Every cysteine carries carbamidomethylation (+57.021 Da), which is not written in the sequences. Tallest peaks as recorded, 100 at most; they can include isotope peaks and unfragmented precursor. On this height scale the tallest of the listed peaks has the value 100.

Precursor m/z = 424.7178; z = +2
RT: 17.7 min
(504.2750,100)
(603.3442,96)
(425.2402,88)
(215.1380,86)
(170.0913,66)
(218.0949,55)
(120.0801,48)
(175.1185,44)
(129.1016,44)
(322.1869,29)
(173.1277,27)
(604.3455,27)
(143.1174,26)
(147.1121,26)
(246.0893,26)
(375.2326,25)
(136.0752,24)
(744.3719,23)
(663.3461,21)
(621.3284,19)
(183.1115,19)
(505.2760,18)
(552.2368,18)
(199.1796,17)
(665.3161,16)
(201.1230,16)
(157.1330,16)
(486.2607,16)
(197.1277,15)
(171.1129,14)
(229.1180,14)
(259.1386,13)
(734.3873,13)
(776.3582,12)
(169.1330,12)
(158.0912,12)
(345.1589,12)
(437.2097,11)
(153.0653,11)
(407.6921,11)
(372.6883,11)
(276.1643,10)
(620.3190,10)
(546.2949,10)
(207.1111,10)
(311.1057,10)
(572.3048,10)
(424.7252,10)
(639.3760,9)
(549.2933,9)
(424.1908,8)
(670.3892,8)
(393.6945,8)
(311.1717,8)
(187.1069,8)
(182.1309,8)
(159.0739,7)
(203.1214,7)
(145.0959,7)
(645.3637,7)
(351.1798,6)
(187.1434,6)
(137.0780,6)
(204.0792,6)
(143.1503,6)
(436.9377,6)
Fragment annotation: y1-NH3 158.0912, y1 175.1185, a2 218.0949, b2 246.0893, y2-NH3 259.1386, y2 276.1643, b3 345.1589, y3 375.2326, y4-H2O 486.2607, y4 504.2750, y4 M+1 505.2760, y5 603.3442, y5 M+1 604.3455, y6 734.3873
Peptide matches:
- NMVEVTR - 0.99
PTMs: none | Molecular formula: C34H61N11O12S | Monoisotopic mass: 847.4222 Da | Precursor error: -1.3 ppm | Explained intensity: 33% | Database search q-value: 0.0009 | Organism: Caenorhabditis elegans

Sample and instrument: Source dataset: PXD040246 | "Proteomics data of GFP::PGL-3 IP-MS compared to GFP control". The biological material was derived from Caenorhabditis elegans. Conditions of this sample: material: embryos; treatment: heat stress (26 °C); extract: GFP-Trap immunoprecipitation. Proteolysis was carried out with trypsin. Fragmentation by HCD; spectra measured on Orbitrap Exploris 480.